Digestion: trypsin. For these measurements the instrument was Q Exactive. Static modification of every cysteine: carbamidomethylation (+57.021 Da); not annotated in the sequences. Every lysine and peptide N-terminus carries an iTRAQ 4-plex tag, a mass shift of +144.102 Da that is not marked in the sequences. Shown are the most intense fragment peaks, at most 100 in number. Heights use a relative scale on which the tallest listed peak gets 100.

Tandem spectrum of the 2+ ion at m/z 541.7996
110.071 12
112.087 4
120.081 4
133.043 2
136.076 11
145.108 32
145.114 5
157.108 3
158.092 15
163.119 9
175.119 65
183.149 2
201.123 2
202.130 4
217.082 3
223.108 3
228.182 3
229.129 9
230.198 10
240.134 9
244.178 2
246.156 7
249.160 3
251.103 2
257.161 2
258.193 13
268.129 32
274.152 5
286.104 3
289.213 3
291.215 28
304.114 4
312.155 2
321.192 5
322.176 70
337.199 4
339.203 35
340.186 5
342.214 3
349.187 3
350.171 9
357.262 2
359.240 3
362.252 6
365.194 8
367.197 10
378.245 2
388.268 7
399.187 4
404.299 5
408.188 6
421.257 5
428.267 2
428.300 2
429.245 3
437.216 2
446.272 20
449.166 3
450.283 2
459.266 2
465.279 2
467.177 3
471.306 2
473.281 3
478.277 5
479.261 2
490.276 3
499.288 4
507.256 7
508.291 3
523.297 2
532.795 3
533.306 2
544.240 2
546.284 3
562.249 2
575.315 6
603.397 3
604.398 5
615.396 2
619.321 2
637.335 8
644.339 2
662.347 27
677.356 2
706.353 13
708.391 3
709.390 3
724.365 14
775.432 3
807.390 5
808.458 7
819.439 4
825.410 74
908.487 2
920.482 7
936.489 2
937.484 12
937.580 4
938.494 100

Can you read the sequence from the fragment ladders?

A precursor at m/z 541.7996 with charge 2+ means a neutral mass of 1081.585 Da.

y series, C-terminal residue first, counted from water plus a proton (19.018):
y1 175.119: +156.101 = R
y2 246.156: +71.037 = A
y3 359.240: +113.084 = L/I
y4 446.272: +87.032 = S
y5 575.315: +129.043 = E
y6 662.347: +87.032 = S
y7 825.410: +163.063 = Y
Delta mass, final y ion to intact peptide (MH+): 257.18 = L/I with the terminal +144.10

Reading the b ions from the N-terminus, with a proton (1.007) as the start:
b1 258.193: +257.186 = L/I with the terminal +144.10
b2 421.257: +163.064 = Y
b3 508.291: +87.034 = S
b4 637.335: +129.044 = E
b5 724.365: +87.030 = S
b7 908.487: +184.122 = a gap (could be A + L/I, in either order)
The gap from the last b ion to the whole peptide (MH+, less water) is 156.09, which corresponds to R

The spectrum is assigned to LYSESLAR, calculated mass 1081.589 Da. Telling L from I takes more than these masses.

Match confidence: very strong, 99%
Marked peaks: {"175.119": "y1", "246.156": "y2", "359.240": "y3", "446.272": "y4", "575.315": "y5", "662.347": "y6", "825.410": "y7", "258.193": "b1", "421.257": "b2", "508.291": "b3", "637.335": "b4", "724.365": "b5", "908.487": "b7", "157.108": "y1-H2O", "158.092": "y1-NH3", "229.129": "y2-NH3", "342.214": "y3-NH3", "429.245": "y4-NH3", "644.339": "y6-H2O", "490.276": "b3-H2O", "619.321": "b4-H2O", "706.353": "b5-H2O", "819.439": "b6-H2O", "230.198": "a1", "532.795": "precursor-H2O^2", "286.104": "int. SES-H2O", "304.114": "int. SES", "467.177": "int. YSES", "112.087": "imm. R-NH3", "136.076": "imm. Y", "145.108": "tag ion"}